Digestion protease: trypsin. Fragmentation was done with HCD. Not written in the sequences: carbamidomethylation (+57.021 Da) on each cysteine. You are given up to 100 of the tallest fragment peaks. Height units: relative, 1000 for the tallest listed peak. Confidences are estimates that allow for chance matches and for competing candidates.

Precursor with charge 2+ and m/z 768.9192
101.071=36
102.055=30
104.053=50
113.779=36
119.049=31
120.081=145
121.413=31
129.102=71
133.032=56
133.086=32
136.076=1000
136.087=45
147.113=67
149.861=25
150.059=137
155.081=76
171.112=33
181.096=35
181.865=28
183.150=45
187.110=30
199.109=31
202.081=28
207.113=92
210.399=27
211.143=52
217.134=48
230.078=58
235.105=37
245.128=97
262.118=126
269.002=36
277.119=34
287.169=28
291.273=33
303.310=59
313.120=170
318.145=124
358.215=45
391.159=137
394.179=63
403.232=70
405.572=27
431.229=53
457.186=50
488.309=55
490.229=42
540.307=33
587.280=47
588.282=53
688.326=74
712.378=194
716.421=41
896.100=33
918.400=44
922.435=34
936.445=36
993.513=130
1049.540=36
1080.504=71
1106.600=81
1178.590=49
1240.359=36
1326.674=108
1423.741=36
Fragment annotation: y1 +K = 147.11; y4 +ELV = 488.31; y6 +LD = 716.42; y8 +NY = 993.51; y9 +I = 1106.60; y11 +GY = 1326.67; y12 +P = 1423.74; y12^2 = 712.38; b2 +IP = 211.14; b4 +GY = 431.23; b9 = 1049.54; b10 +E = 1178.59; y1-18 = 129.10; a2 = 183.15; a4 = 403.23; int(PG) = 155.08; int(PGY) = 318.15; E immonium = 102.06; Y immonium = 136.08
ID: IPGYINYLDELVK (0.99)
Elemental formula: C73H113N15O21
Precursor error: +0.2 ppm
Explained intensity: 48%
Bond coverage: 8 of 12
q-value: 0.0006
Order not fixed by the main ion series: G3-Y4, N6-Y7, L8-D9, L11-V12